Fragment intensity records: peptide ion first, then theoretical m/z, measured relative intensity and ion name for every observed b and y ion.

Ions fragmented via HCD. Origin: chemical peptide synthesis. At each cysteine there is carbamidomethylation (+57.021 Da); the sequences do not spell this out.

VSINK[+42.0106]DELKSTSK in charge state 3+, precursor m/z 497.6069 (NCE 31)
147.113 7 y1
187.108 18 b2
234.145 9 y2
332.205 3 y6++
335.193 5 y3
396.727 1 y7++
422.225 20 y4
454.240 2 y8++
539.293 25 y9++
550.320 10 y5
596.314 99 y10++
652.856 56 y11++
663.404 8 y6
696.372 100 y12++
792.446 10 y7
907.473 30 y8
1077.579 13 y9
1191.622 14 y10

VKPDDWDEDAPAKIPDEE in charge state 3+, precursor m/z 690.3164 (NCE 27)
148.060 29 y1
228.171 22 b2
277.103 4 y2
392.130 2 y3
428.695 1 b7++
440.250 2 b4
449.729 100 y8++
485.248 5 y9++
489.183 35 y4
493.217 1 b8++
550.730 13 b9++
555.277 2 b5
586.249 4 b10++
602.267 6 y5
670.294 2 b12++
730.362 6 y6
734.341 5 b13++
741.357 2 b6
790.883 8 b14++
801.399 12 y7
839.410 3 b15++
856.384 5 b7
896.923 4 b16++
898.452 58 y8
921.389 12 y16++
961.444 7 b17++
969.489 3 y9
985.426 4 b8
1084.516 2 y10
1100.453 20 b9
1171.490 21 b10
1339.580 2 b12

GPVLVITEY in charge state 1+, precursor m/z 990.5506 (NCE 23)
254.150 6 b3
311.124 2 y2
367.234 19 b4
412.171 5 y3
466.302 85 b5
525.255 6 y4
579.386 100 b6
624.324 9 y5
680.434 42 b7
737.408 6 y6
809.477 67 b8

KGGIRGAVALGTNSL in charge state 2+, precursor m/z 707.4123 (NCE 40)
132.102 38 y1
186.124 5 b2
219.134 43 y2
320.698 11 b7++
333.177 10 y3
356.229 21 b4
370.232 14 b8++
405.751 37 b9++
462.293 16 b10++
490.804 14 b11++
512.330 22 b5
640.389 21 b7
739.457 30 b8
810.494 100 b9
923.578 41 b10
980.600 41 b11
1081.648 10 b12

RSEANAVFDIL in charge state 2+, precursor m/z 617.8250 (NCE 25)
132.102 4 y1
245.186 12 y2
315.154 9 b6++
360.213 2 y3
364.688 25 b7++
438.222 7 b8++
444.220 1 b4
495.736 15 b9++
507.281 4 y4
552.278 3 b10++
558.263 4 b5
629.300 25 b6
728.369 49 b7
875.437 14 b8
990.464 100 b9
1103.548 7 b10

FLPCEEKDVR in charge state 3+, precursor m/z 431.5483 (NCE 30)
175.119 10 y1
261.160 11 b2
274.187 100 y2
389.214 7 y3
468.216 24 y7++
516.743 92 y8++
517.309 4 y4
573.285 3 y9++
646.352 12 y5
775.394 27 y6
935.425 28 y7

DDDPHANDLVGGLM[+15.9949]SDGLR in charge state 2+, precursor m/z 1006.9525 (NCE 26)
175.119 2 y1
345.224 9 y3
547.283 2 y5
580.200 6 b5
651.237 7 b6
694.319 1 y6
765.280 2 b7
785.886 5 y15++
834.412 100 y16++
864.424 3 y8
880.307 4 b8
891.926 8 y17++
921.446 15 y9
949.439 5 y18++
993.391 5 b9
1020.514 6 y10
1092.459 9 b10
1133.598 5 y11
1149.481 2 b11
1248.625 3 y12
1362.668 7 y13
1433.705 6 y14
1668.681 2 b16